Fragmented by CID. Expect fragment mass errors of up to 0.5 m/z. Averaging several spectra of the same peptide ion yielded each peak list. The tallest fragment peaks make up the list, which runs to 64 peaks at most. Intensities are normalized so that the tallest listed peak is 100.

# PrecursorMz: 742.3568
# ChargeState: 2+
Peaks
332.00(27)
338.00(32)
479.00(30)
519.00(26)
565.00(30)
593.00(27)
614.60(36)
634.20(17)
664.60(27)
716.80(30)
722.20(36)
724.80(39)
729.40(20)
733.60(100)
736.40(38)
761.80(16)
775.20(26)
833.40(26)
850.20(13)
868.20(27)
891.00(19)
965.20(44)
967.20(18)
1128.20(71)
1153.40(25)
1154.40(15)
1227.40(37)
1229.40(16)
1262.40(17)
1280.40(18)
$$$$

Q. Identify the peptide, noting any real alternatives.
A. [+42.0106]-LTVYDQENFQGK
Conf.: near certain, 99%
Other contenders: -

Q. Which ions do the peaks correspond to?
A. 332.00: y3+, 479.00: y4+, 593.00: y5+, 722.20: y6+, 850.20: y7+, 965.20: y8+, 1128.20: y9+, 565.00: y9++, 1227.40: y10+, 614.60: y10++, 664.60: y11++, 519.00: b4+, 634.20: b5+, 891.00: b7+, 1280.40: b10+, 338.00: b3-H2O+, 1262.40: b10-H2O+, 733.60: precursor-H2O++

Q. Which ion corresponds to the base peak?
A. m/z 733.60 is identified as precursor-H2O++, representing the whole peptide after loss of water.

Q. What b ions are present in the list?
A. b4, b5, b7 and b10.

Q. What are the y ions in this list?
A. y3, y4, y5, y6, y7, y8, y9, y10 and y11.